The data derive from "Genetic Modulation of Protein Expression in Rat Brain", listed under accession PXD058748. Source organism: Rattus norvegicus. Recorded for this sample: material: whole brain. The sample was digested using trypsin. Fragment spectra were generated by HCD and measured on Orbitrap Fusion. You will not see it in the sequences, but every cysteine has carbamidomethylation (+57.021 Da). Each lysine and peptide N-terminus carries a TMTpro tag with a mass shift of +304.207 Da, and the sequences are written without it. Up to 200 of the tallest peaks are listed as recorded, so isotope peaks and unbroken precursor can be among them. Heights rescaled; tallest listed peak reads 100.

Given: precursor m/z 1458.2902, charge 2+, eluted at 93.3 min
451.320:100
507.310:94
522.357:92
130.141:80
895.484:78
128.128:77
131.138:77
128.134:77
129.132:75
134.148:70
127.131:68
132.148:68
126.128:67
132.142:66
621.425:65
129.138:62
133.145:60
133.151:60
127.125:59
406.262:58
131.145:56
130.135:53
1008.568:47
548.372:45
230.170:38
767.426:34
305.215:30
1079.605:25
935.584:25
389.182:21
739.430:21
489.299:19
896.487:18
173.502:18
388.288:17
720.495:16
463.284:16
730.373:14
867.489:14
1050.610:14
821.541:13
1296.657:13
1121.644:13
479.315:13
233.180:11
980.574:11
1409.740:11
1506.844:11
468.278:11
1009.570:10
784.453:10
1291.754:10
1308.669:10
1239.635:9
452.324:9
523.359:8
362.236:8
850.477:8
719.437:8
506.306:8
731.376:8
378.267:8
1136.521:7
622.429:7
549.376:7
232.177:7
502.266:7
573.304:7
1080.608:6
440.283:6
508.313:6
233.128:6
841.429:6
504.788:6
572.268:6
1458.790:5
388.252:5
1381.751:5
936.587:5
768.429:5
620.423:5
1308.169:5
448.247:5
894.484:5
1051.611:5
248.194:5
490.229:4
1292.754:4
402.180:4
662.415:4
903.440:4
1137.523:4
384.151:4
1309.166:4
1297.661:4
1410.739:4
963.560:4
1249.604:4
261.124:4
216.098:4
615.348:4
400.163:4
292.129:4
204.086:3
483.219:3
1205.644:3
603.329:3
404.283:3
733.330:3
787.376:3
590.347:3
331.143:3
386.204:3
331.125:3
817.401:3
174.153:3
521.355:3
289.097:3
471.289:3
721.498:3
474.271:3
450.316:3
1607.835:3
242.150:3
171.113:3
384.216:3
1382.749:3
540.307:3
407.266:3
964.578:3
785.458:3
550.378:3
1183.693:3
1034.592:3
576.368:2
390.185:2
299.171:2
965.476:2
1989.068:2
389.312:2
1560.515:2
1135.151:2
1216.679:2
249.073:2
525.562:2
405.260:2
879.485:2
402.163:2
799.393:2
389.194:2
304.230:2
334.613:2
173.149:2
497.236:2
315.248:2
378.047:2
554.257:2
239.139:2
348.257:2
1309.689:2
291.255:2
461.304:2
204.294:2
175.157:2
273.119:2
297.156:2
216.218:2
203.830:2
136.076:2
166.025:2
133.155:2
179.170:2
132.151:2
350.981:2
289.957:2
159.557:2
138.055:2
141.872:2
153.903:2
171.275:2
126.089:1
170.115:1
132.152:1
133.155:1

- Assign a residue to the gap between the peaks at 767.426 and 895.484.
  Delta = 128.058; match: glutamine (Q) (residue mass 128.059).

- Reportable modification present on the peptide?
  No, none.

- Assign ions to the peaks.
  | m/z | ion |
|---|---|
| 451.320 | y1 |
| 522.357 | y2 |
| 621.425 | y3 |
| 720.495 | y4 |
| 821.541 | y5 |
| 935.584 | y6 |
| 1050.610 | y7 |
| 1121.644 | y8 |
| 1291.754 | y10 |
| 1506.844 | y12 |
| 406.262 | b1 |
| 507.310 | b2 |
| 767.426 | b4 |
| 895.484 | b5 |
| 1008.568 | b6 |
| 1079.605 | b7 |
| 1239.635 | b8 |
| 1296.657 | b9 |
| 1409.740 | b10 |
| 489.299 | b2-H2O |
| 378.267 | a1 |
| 479.315 | a2 |
| 576.368 | a3 |
| 739.430 | a4 |
| 867.489 | a5 |
| 980.574 | a6 |
| 1051.611 | a7 |
| 1381.751 | a10 |
| 171.113 | int GI |
| 216.098 | int SQ |
| 233.128 | int PY-CO |
| 242.150 | int QI |
| 261.124 | int PY |
| 273.119 | int SQG |
| 289.097 | int ACG |
| 292.129 | int YQ |
| 299.171 | int QGL |
| 331.125 | int DNT |
| 331.143 | int CGI |
| 386.204 | int GISQ |
| 389.182 | int PYQ |
| 402.163 | int ADNT |
| 402.180 | int IACG |
| 490.229 | int TPYQ |
| 502.266 | int PYQI |
| 573.304 | int PYQIA |
| 733.330 | int PYQIAC |
| 136.076 | imm. Y |
| 305.215 | whole tag |
| 126.128 | tag reporter |
| 127.125 | tag reporter |
| 127.131 | tag reporter |
| 128.128 | tag reporter |
| 128.134 | tag reporter |
| 129.132 | tag reporter |
| 129.138 | tag reporter |
| 130.135 | tag reporter |
| 130.141 | tag reporter |
| 131.138 | tag reporter |
| 131.145 | tag reporter |
| 132.142 | tag reporter |
| 132.148 | tag reporter |
| 132.151 | tag reporter |
| 132.152 | tag reporter |
| 133.145 | tag reporter |
| 133.151 | tag reporter |
| 133.155 | tag reporter |
| 133.155 | tag reporter |
| 134.148 | tag reporter |
| 390.185 | int PYQ iso1 |
| 407.266 | b1 iso1 |
| 452.324 | y1 iso1 |
| 508.313 | b2 iso1 |
| 523.359 | y2 iso1 |
| 622.429 | y3 iso1 |
| 721.498 | y4 iso1 |
| 768.429 | b4 iso1 |
| 896.487 | b5 iso1 |
| 936.587 | y6 iso1 |
| 1009.570 | b6 iso1 |
| 1080.608 | b7 iso1 |
| 1292.754 | y10 iso1 |
| 1297.661 | b9 iso1 |
| 1382.749 | a10 iso1 |
| 1410.739 | b10 iso1 |

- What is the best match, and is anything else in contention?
  TTPYQIACGISQGLADNTVVAK
ID confidence: near certain, 99%

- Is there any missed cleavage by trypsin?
  None present.

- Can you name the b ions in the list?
  b1, b2, b4, b5, b6, b7, b8, b9 and b10.

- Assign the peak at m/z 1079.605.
  m/z 1079.605 is assigned as b7, that is, the first 7 residues (TTPYQIA), charge 1+.